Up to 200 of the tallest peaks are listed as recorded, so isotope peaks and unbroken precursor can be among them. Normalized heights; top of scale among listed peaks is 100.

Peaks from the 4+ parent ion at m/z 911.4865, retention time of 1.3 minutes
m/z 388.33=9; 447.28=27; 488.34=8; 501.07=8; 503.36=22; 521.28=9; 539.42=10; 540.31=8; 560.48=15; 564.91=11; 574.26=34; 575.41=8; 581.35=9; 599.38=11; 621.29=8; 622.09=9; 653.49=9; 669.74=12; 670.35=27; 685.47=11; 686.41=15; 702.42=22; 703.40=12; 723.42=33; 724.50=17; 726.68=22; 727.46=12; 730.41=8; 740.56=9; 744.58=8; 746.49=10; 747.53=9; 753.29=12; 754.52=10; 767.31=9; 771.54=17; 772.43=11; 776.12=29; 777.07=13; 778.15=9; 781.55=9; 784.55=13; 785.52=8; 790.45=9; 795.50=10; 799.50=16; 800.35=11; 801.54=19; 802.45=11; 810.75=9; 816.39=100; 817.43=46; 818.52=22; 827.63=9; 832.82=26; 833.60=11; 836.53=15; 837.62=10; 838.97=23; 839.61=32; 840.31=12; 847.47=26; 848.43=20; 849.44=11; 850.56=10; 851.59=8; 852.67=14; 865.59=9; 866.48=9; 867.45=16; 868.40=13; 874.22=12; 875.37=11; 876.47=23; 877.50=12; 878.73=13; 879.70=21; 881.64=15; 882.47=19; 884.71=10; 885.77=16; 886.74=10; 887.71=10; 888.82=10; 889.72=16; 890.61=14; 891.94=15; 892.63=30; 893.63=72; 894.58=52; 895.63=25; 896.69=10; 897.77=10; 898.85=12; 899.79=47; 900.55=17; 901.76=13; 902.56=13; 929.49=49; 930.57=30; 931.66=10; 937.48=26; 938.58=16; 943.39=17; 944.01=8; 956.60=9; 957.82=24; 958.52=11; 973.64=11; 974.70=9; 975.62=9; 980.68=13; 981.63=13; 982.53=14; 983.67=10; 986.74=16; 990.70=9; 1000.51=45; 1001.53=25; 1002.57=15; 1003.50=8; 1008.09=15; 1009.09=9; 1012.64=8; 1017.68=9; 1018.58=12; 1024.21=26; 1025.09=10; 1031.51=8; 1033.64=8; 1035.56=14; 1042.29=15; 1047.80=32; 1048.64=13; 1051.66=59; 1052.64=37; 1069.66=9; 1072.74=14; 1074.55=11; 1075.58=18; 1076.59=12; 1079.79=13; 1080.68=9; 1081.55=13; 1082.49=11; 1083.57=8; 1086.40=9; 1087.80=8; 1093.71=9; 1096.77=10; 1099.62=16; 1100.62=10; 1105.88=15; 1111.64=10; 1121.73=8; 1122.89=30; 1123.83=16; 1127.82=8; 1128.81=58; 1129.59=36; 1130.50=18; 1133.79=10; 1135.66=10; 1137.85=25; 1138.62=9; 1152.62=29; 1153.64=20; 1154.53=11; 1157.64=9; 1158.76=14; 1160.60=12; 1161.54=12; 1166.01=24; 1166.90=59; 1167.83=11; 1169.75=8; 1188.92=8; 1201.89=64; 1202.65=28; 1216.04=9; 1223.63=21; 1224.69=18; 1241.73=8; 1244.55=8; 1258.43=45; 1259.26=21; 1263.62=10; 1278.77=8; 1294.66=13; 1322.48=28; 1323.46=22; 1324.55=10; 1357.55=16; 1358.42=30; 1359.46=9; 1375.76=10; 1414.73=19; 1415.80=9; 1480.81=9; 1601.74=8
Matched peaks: 388.33 = y4 | 503.36 = y5 +D | 574.26 = y6 +A | 990.70 = y19++ | 784.55 = b8 | 980.68 = b10 +PV | 1079.79 = b11 +V | 957.82 = b19++ | 1051.66 = b21++ +TS | 1357.55 = b27++ | 881.64 = b9 or b26+++ | 575.41 = y6 iso1 | 785.52 = b8 iso1 | 1080.68 = b11 iso1
Hits:
- VAGEALSRPVVSDGLVLIHTSNGQLQALNEADGAIK - leaning
- VAGEALSRPVVSDGIVLIHTSNGQLQALNQADGAIK at M+1 - doubtful
Measured neutral mass: 3641.917 Da

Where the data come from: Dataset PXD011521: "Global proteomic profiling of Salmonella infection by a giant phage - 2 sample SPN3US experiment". Cells pelleted and boiled in SDS buffer; SDS-PAGE with six gel slices per lane; TCEP reduction, iodoacetamide alkylation, trypsin digestion; label-free HPLC-ESI-MS/MS on an LTQ Orbitrap Velos Pro. Proteolysis was carried out with trypsin. MS instrument: LTQ Orbitrap Velos. MS2 resolution: low (0.5 m/z tolerance).